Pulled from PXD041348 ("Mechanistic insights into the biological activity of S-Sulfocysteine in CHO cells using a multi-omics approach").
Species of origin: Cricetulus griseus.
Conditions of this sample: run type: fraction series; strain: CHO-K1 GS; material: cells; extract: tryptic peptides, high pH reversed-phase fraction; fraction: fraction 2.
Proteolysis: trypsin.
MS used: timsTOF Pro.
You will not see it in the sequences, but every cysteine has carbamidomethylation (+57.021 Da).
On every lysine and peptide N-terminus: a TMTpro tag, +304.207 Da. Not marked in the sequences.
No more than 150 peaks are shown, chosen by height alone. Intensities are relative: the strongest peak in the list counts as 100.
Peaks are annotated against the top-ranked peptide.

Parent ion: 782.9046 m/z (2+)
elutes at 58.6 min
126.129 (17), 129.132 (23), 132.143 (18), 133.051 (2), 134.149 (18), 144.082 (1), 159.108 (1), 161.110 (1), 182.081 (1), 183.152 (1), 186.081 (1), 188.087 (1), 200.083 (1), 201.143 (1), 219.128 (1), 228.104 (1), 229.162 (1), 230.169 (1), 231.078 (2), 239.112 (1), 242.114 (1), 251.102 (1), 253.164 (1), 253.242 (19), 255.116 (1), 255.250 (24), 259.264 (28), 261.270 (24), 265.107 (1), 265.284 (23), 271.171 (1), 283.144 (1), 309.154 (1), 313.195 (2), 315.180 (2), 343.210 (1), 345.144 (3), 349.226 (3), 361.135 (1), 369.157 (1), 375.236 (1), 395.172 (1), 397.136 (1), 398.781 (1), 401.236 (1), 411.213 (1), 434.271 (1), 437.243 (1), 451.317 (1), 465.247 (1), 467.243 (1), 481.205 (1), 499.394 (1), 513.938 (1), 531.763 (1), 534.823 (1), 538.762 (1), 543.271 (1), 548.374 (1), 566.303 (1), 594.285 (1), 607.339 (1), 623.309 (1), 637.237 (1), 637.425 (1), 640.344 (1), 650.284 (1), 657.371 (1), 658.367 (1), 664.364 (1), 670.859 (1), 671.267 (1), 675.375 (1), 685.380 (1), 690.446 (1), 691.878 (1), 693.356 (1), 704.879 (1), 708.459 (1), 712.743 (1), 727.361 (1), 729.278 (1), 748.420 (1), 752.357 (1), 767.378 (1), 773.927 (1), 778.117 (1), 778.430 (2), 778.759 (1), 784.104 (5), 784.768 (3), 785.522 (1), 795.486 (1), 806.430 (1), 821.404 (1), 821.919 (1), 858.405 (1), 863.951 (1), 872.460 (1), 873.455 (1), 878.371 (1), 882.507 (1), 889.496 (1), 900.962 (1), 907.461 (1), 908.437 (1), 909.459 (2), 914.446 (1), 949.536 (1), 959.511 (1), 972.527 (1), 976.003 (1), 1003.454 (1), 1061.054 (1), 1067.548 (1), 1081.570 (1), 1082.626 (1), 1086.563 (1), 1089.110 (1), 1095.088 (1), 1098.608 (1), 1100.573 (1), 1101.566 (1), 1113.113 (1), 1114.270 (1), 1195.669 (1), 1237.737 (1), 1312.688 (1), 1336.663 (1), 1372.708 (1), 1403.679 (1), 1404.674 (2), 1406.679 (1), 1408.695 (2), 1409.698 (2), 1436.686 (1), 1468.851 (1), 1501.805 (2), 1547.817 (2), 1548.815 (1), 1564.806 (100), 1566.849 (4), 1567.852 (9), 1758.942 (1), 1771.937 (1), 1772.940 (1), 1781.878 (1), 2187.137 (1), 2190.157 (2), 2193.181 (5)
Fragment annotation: 126.129 reporter, 129.132 reporter, 132.143 reporter, 134.149 reporter, 375.236 y3, 437.243 a1, 465.247 b1, 566.303 a2, 594.285 b2, 640.344 y6-NH3, 657.371 y6, 693.356 b3, 727.361 y7-NH3, 821.404 b4, 872.460 y8, 908.437 b5, 1100.573 y10, 1372.708 b10-H2O, 1564.806 precursor
Ranking:
1) CEVQSPGQSLR 60%
Measured neutral mass: 1563.795 Da